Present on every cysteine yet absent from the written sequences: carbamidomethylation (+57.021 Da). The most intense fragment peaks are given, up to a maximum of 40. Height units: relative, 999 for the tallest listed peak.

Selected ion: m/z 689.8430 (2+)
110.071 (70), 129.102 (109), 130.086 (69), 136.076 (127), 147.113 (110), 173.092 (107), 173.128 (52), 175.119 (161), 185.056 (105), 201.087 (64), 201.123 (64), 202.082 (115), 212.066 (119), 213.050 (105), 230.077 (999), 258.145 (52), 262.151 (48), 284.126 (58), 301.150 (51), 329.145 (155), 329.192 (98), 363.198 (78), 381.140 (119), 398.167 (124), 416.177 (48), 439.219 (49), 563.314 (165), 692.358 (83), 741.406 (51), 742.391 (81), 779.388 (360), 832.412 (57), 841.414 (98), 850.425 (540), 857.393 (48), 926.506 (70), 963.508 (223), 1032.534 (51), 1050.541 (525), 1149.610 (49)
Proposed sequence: DNVSLASESITSR
Est. probability: 99%
Mods: none | Theoretical neutral mass: 1377.6736 Da | Backbone bonds with an ion: 10 of 12 | Observed mass: 1377.671 Da | Order not shown by the fragments: D1-N2, S9-I10
Peak assignments: internal SL-28 at 173.128; y1 at 175.119; internal SL at 201.123; a2 at 202.082; b2-18 at 212.066; b2-17 at 213.050; b2 at 230.077; y2 at 262.151; a3 at 301.150; b3 at 329.145; y3 at 363.198; b4-18 at 398.167; b4 at 416.177; y5 at 563.314; y6 at 692.358; y7 at 779.388; y8-18 at 832.412; y8 at 850.425; y9 at 963.508; y10-18 at 1032.534; y10 at 1050.541; y11 at 1149.610

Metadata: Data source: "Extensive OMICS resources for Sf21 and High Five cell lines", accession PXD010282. Species listed for the study: Spodoptera frugiperda and Trichoplusia ni. The sample: strain: Sf21; material: cells; extract: tryptic peptides, high pH reversed-phase prefractionated; method: MaxQuant Andromeda peak list, HCD FTMS. The proteins were cleaved with trypsin. Fragments with a clear isotope pattern were recalculated as singly charged ions.